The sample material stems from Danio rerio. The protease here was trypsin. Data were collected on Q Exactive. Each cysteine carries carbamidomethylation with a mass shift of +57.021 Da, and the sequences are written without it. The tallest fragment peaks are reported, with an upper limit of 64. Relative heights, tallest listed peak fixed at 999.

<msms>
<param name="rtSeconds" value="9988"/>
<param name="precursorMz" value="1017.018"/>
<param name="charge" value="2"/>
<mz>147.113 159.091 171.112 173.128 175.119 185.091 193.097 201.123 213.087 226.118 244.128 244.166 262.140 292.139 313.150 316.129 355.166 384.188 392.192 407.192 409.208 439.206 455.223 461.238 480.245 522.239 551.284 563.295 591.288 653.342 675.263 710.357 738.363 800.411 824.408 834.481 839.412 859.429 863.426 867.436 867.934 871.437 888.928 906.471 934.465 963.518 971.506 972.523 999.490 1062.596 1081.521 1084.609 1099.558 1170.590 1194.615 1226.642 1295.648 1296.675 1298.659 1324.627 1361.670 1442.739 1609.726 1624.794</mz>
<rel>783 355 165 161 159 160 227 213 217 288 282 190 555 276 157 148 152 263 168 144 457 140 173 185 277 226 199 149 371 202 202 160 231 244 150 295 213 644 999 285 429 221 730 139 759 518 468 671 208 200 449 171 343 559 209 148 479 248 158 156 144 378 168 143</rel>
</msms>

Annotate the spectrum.
y1: 147.11
b2: 171.11
y2-18: 244.13
y2: 262.14
internal PGH: 292.14
internal PTN: 313.15
internal APTN: 384.19
y3: 409.21
internal PGHF: 439.21
internal PTNAA: 455.22
y4: 480.25
y5: 551.28
a6: 563.30
b6: 591.29
internal PGHFTL: 653.34
a7: 710.36
b7: 738.36
b8: 839.41
y8: 863.43
y16^2: 867.44
y16^2 isotope: 867.93
y9: 934.47
y10: 1081.52
b10: 1099.56
b11: 1170.59
y11: 1194.62
y12: 1295.65
y13: 1442.74
b16: 1624.79

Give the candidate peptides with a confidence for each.
* LGEPGHFTLFAPTNAAFDK [90%]

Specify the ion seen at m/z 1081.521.
Peak at m/z 1081.521, assigned y10: the last 10 residues (FAPTNAAFDK), charge 1+.

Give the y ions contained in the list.
y1, y2, y3, y4, y5, y8, y9, y10, y11, y12, y13 and y16.

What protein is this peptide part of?
Periostin (postnb, A0A0R4IS83), residues 263 to 281.

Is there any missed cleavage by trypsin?
No site was missed.